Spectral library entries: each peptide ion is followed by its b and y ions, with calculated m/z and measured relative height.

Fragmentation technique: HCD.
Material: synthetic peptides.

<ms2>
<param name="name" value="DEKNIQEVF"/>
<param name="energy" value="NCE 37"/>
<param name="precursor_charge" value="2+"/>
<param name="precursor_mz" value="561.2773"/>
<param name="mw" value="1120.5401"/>
<mz_values>166.086 245.077 265.155 300.653 364.682 373.172 429.204 487.215 600.299 728.357 857.400 956.468</mz_values>
<intensity_values>1.00 0.16 0.17 0.04 0.10 0.15 0.03 0.43 0.44 0.20 0.25 0.02</intensity_values>
<ion>"y(1)" "b(2)" "y(2)" "b(5)^2+" "b(6)^2+" "b(3)" "b(7)^2+" "b(4)" "b(5)" "b(6)" "b(7)" "b(8)"</ion>
</ms2>

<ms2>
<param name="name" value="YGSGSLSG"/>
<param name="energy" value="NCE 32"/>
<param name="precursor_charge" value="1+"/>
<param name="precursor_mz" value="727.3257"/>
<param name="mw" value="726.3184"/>
<mz_values>163.071 221.092 276.155 308.124 363.187 365.146 420.209 452.178 507.241 564.262 565.262 652.294</mz_values>
<intensity_values>0.70 1.00 0.46 0.76 0.09 0.54 0.13 0.91 0.20 0.15 0.31 0.26</intensity_values>
<ion>"y(2)" "b(2)" "y(3)" "b(3)" "y(4)" "b(4)" "y(5)" "b(5)" "y(6)" "y(7)" "b(6)" "b(7)"</ion>
</ms2>

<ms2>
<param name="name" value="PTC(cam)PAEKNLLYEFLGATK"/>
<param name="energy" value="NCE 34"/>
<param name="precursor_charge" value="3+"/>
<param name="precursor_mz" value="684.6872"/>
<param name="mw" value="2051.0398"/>
<mz_values>147.113 199.108 248.160 319.198 359.138 376.219 392.687 456.191 489.303 506.250 527.228 562.792 636.372 644.324 656.271 698.895 708.845 763.417 765.414 782.379 784.366 798.935 847.462 898.409 927.477 928.477 978.001 1011.493 1041.562 1124.577 1154.646 1268.688 1396.783 1525.826 1693.916</mz_values>
<intensity_values>0.21 0.47 0.42 0.20 0.46 0.78 0.03 0.03 0.39 0.15 0.15 0.03 0.53 0.02 0.30 0.04 0.03 0.03 0.47 0.03 0.18 0.02 0.26 0.08 0.10 1.00 0.05 0.08 0.34 0.03 0.13 0.12 0.04 0.02 0.02</intensity_values>
<ion>"y(1)" "b(2)" "y(2)" "y(3)" "b(3)" "y(4)" "b(7)^2+" "b(4)" "y(5)" "b(9)^2+" "b(5)" "b(10)^2+" "y(6)" "b(11)^2+" "b(6)" "y(12)^2+" "b(12)^2+" "y(13)^2+" "y(7)" "b(13)^2+" "b(7)" "y(14)^2+" "y(15)^2+" "b(8)" "y(16)^2+" "y(8)" "y(17)^2+" "b(9)" "y(9)" "b(10)" "y(10)" "y(11)" "y(12)" "y(13)" "y(15)"</ion>
</ms2>

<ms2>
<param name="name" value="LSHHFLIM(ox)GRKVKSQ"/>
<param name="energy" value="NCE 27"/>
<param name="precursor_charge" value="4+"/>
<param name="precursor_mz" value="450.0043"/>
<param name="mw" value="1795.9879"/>
<mz_values>147.076 201.123 234.108 238.124 311.658 338.182 362.203 368.200 401.748 424.742 441.592 446.248 475.266 487.278 521.970 531.808 532.965 550.980 561.975 588.350 622.310 661.884 730.414 735.394</mz_values>
<intensity_values>0.05 0.05 0.04 0.02 0.03 0.03 0.01 0.05 0.02 0.01 0.04 0.04 0.10 0.12 0.02 0.23 0.35 0.04 1.00 0.15 0.05 0.17 0.23 0.03</intensity_values>
<ion>"y(1)" "b(2)" "y(2)" "b(4)^2+" "b(5)^2+" "b(3)" "y(3)" "b(6)^2+" "y(7)^2+" "b(7)^2+" "y(11)^3+" "b(11)^3+" "y(8)^2+" "y(12)^3+" "b(13)^3+" "y(9)^2+" "y(13)^3+" "b(14)^3+" "y(14)^3+" "y(10)^2+" "b(5)" "y(11)^2+" "y(12)^2+" "b(6)"</ion>
</ms2>

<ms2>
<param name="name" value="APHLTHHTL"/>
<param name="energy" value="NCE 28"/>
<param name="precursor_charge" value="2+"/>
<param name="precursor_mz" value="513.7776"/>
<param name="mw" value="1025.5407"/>
<mz_values>169.097 233.150 306.156 370.208 397.706 419.240 429.733 448.230 478.259 507.267 520.288 608.315 657.347 721.399 794.406 858.458</mz_values>
<intensity_values>0.07 0.11 0.12 0.12 0.12 0.05 1.00 0.21 0.26 0.05 0.03 0.14 0.09 0.15 0.06 0.17</intensity_values>
<ion>"b(2)" "y(2)" "b(3)" "y(3)" "b(7)^2+" "b(4)" "y(7)^2+" "b(8)^2+" "y(8)^2+" "y(4)" "b(5)" "y(5)" "b(6)" "y(6)" "b(7)" "y(7)"</ion>
</ms2>

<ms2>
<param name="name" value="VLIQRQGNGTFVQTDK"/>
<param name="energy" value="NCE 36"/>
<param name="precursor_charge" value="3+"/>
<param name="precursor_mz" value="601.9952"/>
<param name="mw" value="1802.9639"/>
<mz_values>147.113 213.160 262.140 363.187 491.246 590.314 737.383 739.871 796.413 852.955</mz_values>
<intensity_values>1.00 0.63 0.45 0.49 0.34 0.36 0.33 0.51 0.75 0.14</intensity_values>
<ion>"y(1)" "b(2)" "y(2)" "y(3)" "y(4)" "y(5)" "y(6)" "y(13)^2+" "y(14)^2+" "y(15)^2+"</ion>
</ms2>

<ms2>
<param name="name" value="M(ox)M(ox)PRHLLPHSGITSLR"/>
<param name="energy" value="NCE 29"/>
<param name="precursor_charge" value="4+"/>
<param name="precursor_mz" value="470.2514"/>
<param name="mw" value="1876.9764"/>
<mz_values>175.119 238.645 274.620 288.203 295.078 295.187 343.149 367.214 375.235 382.528 399.691 411.539 430.546 435.743 444.258 456.233 468.241 476.283 484.270 504.760 528.642 540.812 573.289 577.654 589.367 645.316 646.388 665.883 685.291 701.858 733.420 870.479 911.459 967.532</mz_values>
<intensity_values>0.10 0.06 0.03 0.06 0.07 0.04 0.07 0.04 0.27 0.18 0.07 0.10 0.13 0.07 0.04 0.21 0.03 1.00 0.27 0.10 0.60 0.06 0.15 0.04 0.18 0.07 0.40 0.01 0.04 0.01 0.37 0.03 0.12 0.04</intensity_values>
<ion>"y(1)" "y(4)^2+" "b(4)^2+" "y(2)" "b(2)" "y(5)^2+" "b(5)^2+" "y(7)^2+" "y(3)" "b(9)^3+" "b(6)^2+" "b(10)^3+" "b(11)^3+" "y(8)^2+" "y(12)^3+" "b(7)^2+" "b(12)^3+" "y(4)" "y(9)^2+" "b(8)^2+" "y(14)^3+" "y(10)^2+" "b(9)^2+" "y(15)^3+" "y(5)" "b(11)^2+" "y(6)" "y(12)^2+" "b(5)" "b(12)^2+" "y(7)" "y(8)" "b(7)" "y(9)"</ion>
</ms2>